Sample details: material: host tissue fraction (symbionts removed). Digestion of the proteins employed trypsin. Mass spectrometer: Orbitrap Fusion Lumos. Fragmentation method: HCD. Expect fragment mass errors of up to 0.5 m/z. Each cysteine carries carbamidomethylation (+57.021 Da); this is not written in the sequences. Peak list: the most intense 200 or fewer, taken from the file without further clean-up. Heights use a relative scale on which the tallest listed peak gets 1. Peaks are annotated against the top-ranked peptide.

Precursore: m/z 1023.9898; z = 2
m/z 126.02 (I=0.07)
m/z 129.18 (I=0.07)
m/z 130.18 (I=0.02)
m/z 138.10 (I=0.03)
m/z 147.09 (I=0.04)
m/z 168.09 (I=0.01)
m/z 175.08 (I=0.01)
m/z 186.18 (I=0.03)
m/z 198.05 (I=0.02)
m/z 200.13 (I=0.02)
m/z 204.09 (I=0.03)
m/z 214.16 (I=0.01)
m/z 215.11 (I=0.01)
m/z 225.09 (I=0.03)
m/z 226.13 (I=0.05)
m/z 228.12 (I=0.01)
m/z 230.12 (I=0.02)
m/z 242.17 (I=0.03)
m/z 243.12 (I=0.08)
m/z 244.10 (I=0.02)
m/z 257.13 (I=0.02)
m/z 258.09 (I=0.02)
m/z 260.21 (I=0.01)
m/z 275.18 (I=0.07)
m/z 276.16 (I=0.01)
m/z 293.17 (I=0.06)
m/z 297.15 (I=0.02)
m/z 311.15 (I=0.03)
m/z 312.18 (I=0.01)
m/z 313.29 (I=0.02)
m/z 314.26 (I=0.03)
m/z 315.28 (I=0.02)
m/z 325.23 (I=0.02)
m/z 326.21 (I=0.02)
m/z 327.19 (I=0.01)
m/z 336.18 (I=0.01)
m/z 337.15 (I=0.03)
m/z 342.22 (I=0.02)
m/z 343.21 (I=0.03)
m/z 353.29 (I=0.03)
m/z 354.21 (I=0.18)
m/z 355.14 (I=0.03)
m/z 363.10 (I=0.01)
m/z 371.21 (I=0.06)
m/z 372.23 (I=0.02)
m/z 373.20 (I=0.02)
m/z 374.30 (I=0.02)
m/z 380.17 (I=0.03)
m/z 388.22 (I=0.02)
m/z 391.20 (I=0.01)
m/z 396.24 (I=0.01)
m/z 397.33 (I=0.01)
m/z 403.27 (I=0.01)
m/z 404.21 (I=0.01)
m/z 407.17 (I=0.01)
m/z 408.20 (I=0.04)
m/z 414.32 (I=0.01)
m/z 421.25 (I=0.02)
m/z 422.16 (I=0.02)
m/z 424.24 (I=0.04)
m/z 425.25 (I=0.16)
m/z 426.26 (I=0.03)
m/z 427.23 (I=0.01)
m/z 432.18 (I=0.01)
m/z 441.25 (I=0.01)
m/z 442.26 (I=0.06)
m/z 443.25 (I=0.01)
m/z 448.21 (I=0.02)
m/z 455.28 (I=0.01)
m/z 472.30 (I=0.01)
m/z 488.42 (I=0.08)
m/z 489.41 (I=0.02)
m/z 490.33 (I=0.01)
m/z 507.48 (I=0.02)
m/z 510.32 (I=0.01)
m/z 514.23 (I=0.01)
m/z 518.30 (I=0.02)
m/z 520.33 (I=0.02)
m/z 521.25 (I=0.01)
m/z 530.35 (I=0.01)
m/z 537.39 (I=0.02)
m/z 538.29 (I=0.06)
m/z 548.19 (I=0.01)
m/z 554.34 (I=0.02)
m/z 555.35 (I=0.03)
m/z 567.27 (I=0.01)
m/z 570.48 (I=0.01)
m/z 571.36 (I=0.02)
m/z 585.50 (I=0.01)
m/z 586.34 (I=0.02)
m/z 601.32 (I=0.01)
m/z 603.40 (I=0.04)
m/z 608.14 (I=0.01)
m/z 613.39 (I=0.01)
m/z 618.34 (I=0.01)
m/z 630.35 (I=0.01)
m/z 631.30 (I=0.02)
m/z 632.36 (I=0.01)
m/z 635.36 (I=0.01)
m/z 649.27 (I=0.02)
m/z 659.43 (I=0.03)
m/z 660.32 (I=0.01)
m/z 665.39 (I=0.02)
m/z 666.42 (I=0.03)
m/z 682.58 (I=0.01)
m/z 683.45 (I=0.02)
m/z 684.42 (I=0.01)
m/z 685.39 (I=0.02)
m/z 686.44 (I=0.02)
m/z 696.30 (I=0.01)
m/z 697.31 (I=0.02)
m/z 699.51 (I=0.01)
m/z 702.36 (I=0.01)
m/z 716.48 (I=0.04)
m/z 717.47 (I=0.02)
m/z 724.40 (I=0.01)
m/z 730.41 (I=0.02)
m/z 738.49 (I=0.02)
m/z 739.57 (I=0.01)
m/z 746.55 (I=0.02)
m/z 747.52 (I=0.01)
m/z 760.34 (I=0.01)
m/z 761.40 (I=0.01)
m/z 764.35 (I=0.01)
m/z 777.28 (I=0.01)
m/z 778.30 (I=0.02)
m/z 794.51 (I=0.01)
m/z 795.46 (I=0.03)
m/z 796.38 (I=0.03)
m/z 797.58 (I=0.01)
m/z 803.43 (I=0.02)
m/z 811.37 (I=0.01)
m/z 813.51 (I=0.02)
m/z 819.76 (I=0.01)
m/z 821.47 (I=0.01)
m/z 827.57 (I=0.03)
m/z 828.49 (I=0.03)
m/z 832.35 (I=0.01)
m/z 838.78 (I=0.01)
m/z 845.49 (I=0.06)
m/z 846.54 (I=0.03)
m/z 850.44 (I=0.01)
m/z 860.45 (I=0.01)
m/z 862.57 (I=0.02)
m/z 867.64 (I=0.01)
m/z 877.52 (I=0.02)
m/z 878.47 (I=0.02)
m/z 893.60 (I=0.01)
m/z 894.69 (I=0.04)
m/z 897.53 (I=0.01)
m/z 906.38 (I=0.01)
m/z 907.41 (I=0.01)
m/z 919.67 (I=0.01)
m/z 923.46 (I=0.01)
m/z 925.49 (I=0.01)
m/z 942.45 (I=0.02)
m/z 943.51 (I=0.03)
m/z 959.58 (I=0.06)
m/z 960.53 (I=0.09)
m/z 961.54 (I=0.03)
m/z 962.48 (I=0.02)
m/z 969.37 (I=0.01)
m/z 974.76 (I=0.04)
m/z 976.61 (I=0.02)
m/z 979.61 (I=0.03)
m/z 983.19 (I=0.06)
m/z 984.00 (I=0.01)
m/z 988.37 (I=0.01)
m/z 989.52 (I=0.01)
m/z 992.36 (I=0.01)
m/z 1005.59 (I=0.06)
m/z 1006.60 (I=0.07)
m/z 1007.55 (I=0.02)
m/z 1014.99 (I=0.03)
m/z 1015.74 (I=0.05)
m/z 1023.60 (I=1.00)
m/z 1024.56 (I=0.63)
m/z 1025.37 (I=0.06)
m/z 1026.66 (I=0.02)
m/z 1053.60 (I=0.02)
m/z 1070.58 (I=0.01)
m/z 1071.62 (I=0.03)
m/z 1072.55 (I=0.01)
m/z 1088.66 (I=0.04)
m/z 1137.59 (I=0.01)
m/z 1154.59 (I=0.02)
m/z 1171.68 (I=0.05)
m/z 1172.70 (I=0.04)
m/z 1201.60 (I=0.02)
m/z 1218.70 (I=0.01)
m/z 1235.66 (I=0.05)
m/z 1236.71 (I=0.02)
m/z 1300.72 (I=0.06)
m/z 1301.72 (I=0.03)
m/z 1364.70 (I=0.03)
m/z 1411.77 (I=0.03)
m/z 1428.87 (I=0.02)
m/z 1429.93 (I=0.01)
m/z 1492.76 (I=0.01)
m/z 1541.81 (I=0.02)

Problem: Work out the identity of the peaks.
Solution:
y1 147.09
y2 275.18
y3 374.30
y4 488.42
y5 603.40
y6 716.48
y7 845.49
y8 960.53
y9 1088.66
y10 1235.66
y10++ 618.34
y11 1364.70
y12 1492.76
y13++ 803.43
b2 243.12
b3 371.21
b4 442.26
b5 555.35
b6 683.45
b8 959.58
y1-H2O 129.18
y5-NH3 586.34
y7-NH3 828.49
y8-NH3 943.51
y9-NH3 1071.62
y10-NH3 1218.70
b2-H2O 225.09
b2-NH3 226.13
b3-H2O 353.29
b3-NH3 354.21
b4-H2O 424.24
b4-NH3 425.25
b5-H2O 537.39
b5-NH3 538.29
b6-H2O 665.39
b6-NH3 666.42
b7-NH3 795.46
a2 215.11
a3 343.21
a4 414.32
prec-H2O++ 1014.99
b3-NH3 isotope 355.14
b3 isotope 372.23
b4-NH3 isotope 426.26
b4 isotope 443.25
y4 isotope 489.41
y6 isotope 717.47
y7 isotope 846.54
y8 isotope 961.54
y9-NH3 isotope 1072.55
y10 isotope 1236.71

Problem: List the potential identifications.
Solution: QNQALQEM(ox)QDELDNVKK
Est. probability: 99%